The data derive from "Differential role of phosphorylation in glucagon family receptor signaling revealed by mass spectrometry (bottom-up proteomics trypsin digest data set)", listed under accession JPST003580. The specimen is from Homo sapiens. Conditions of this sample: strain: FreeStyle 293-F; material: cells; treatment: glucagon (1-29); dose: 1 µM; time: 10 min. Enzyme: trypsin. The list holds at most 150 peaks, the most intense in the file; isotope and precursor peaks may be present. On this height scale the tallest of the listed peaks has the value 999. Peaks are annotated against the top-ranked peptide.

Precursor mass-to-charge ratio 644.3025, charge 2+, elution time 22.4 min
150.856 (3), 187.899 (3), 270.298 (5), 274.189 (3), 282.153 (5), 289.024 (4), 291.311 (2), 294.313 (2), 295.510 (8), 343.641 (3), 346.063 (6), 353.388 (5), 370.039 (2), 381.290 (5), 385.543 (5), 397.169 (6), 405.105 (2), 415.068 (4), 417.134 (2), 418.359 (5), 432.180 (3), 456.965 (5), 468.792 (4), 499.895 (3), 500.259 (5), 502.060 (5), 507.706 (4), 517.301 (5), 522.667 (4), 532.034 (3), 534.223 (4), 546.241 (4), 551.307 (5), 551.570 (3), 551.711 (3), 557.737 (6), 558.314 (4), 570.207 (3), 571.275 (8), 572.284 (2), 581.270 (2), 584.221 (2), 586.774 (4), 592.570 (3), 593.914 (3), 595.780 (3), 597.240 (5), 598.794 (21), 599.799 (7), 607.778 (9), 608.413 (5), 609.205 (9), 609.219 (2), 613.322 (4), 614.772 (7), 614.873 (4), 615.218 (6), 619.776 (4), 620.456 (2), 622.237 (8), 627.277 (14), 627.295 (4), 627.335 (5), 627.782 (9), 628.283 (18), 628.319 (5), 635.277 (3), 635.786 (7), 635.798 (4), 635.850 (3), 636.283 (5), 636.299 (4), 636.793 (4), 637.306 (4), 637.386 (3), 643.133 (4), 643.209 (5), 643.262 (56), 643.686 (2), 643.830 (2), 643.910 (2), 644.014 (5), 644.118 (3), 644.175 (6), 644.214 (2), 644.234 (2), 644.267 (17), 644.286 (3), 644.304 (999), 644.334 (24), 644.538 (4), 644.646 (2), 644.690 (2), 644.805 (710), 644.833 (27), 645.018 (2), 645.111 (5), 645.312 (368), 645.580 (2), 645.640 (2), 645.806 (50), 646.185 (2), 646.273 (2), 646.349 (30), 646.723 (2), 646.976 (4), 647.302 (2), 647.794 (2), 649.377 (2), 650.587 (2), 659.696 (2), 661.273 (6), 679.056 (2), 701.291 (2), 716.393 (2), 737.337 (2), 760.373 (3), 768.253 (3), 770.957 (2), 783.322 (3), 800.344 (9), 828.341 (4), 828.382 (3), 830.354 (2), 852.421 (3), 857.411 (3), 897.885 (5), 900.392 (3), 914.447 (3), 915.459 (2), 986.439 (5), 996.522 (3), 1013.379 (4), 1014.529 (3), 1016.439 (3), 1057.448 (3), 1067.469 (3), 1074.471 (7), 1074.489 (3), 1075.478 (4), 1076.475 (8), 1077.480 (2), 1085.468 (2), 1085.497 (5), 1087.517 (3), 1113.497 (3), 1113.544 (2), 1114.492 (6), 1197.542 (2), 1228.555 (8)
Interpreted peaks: precursor++ (644.304), a7 (800.344), y9 (1074.471), precursor-NH3++ (635.786), precursor-NH3++ M+1 (636.283), y5-NH3 (628.319), a9 (1085.497), b8++ (507.706), y9 M+1 (1075.478), b7 (828.341), b9 (1113.497), y9-NH3 (1057.448), y8 (914.447), y7 (857.411), y2 (274.189), y6 (760.373), y8 M+1 (915.459)
Best candidate: (+57.02)-RC(+57.02)GPDGQWVR (uncertain)